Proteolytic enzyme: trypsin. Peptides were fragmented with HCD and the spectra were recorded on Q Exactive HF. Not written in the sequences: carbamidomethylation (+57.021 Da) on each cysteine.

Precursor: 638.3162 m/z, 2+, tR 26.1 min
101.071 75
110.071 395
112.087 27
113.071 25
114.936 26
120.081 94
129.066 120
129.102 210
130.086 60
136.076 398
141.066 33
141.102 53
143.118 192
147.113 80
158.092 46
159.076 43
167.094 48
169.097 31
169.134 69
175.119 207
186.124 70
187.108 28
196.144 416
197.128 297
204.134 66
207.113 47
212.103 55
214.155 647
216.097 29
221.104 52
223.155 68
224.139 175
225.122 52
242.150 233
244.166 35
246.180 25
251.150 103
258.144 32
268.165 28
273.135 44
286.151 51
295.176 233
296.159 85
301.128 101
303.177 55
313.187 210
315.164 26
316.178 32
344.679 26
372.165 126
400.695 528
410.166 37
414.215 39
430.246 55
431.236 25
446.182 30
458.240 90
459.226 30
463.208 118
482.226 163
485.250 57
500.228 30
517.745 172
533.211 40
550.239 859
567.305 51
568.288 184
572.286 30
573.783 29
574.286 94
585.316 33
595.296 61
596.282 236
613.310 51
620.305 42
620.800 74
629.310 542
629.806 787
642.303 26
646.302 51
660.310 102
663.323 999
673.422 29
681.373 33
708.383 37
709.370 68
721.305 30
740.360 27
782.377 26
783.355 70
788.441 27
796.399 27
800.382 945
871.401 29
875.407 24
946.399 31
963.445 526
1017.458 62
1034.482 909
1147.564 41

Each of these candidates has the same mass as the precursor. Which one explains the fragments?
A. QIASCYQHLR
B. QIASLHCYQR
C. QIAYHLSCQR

Candidate C, QIAYHLSCQR.

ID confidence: confident, 99%
Matched peaks:
101.071	a1
110.071	imm. H
112.087	imm. R-NH3
136.076	imm. Y
158.092	y1-NH3
175.119	y1
214.155	a2
223.155	int(HL-CO)
224.139	b2-H2O
225.122	b2-NH3
242.150	b2
251.150	int(HL)
273.135	int(YH-CO)
286.151	y2-NH3
295.176	b3-H2O
296.159	b3-NH3
301.128	int(YH)
303.177	y2
313.187	b3
372.165	int(AYH)
400.695	y6++
414.215	int(YHL)
446.182	y3-NH3
458.240	b4-H2O
459.226	b4-NH3
463.208	y3
482.226	y7++
485.250	int(IAYH)
517.745	y8++
533.211	y4-NH3
550.239	y4
574.286	y9++
585.316	a5
595.296	b5-H2O
596.282	b5-NH3
613.310	b5
629.310	precursor-H2O++
629.806	precursor-NH3++
646.302	y5-NH3
663.323	y5
708.383	b6-H2O
709.370	b6-NH3
782.377	y6-H2O
783.355	y6-NH3
796.399	b7-NH3
800.382	y6
963.445	y7
1017.458	y8-NH3
1034.482	y8
1147.564	y9